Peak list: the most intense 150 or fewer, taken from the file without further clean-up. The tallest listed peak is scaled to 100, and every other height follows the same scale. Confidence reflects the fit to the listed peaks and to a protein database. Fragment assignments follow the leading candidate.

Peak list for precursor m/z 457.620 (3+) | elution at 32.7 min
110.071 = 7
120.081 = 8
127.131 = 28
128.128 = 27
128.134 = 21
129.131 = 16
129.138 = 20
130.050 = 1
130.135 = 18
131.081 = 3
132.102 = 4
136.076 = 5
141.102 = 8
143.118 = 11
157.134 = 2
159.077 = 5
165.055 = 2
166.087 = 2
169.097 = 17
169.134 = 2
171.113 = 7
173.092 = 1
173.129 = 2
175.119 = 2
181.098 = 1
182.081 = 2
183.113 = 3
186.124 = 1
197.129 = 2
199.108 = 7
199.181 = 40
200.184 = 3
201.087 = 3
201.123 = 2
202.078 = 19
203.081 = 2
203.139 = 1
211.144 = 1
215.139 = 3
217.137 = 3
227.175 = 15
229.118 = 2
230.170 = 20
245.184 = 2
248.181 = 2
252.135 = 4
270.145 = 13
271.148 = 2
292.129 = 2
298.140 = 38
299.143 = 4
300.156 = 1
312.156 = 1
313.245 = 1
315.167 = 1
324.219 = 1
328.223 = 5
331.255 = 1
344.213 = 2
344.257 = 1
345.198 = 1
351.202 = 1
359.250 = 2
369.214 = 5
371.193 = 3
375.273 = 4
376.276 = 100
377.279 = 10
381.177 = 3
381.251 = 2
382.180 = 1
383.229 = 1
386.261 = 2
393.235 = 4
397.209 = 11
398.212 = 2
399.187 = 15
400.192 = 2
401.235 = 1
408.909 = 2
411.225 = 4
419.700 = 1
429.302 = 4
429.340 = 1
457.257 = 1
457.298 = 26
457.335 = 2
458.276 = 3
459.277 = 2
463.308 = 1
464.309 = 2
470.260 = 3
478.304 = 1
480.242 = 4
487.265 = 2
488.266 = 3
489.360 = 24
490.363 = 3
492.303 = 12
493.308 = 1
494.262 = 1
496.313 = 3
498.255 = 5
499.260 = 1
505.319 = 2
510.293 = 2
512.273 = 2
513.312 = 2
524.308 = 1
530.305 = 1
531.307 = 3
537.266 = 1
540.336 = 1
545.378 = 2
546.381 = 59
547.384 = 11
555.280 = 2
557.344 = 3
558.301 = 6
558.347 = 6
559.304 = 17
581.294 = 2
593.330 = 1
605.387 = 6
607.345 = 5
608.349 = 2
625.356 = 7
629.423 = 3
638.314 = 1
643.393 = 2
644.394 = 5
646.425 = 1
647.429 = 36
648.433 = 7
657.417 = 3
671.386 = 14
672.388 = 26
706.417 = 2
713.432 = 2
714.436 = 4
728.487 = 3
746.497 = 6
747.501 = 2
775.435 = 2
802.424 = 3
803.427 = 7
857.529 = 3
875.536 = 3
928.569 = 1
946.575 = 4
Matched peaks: 376.28 is y1+; 489.36 is y2+; 245.18 is y2++; 546.38 is y3+; 647.43 is y4+; 324.22 is y4++; 746.50 is y5+; 875.54 is y6+; 946.58 is y7+; 227.18 is b2+; 328.22 is b3+; 496.31 is b5+; 625.36 is b6+; 359.25 is y1-NH3+; 629.42 is y4-H2O+; 728.49 is y5-H2O+; 857.53 is y6-H2O+; 928.57 is y7-H2O+; 513.31 is y8-H2O++; 478.30 is b5-H2O+; 607.35 is b6-H2O+; 706.42 is b7-H2O+; 199.18 is a2+; 131.08 is int. TG-CO; 141.10 is int. PA-CO; 143.12 is int. GI-CO; 159.08 is int. TG; 169.10 is int. PA; 171.11 is int. GI; 173.09 is int. AE-CO; 173.13 is int. VT-CO; 181.10 is int. TP-H2O; 183.11 is int. VT-H2O; 197.13 is int. IT-H2O; 199.11 is int. TP; 201.09 is int. AE; 201.12 is int. VT; 215.14 is int. IT; 229.12 is int. EV; 252.14 is int. TPA-H2O; 270.15 is int. TPA; 298.14 is int. PAE; 300.16 is int. AEV; 383.23 is int. ITPA; 397.21 is int. PAEV; 399.19 is int. TPAE; 498.26 is int. PAEVT; 555.28 is int. PAEVTG; 230.17 is tag ion; 127.13 is reporter; 128.13 is reporter; 128.13 is reporter; 129.13 is reporter; 129.14 is reporter; 130.14 is reporter; 200.18 is a2+ iso1; 271.15 is int. TPA iso1; 299.14 is int. PAE iso1; 377.28 is y1+ iso1; 398.21 is int. PAEV iso1; 400.19 is int. TPAE iso1; 490.36 is y2+ iso1; 499.26 is int. PAEVT iso1; 547.38 is y3+ iso1; 608.35 is b6-H2O+ iso1; 648.43 is y4+ iso1; 747.50 is y5+ iso1
Top candidate: LITPAEVTGIK[TMT6plex]
How sure: 0.99
Modified residues: a TMT 6/10/11-plex tag on K11 | Formula: C60[13C]4H112N13[15N]O18 | Bond coverage: 9 of 10 | Measured neutral mass: 1369.838 Da

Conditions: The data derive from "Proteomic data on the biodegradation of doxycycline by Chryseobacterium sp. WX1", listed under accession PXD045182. Sample from Chryseobacterium sp. P567. Recorded for this sample: strain: WX1; material: cells; time: 24 h; medium: doxycycline degradation medium. Enzyme: trypsin. The peptide ions were fragmented by HCD; the mass spectrometer was Orbitrap Exploris 480.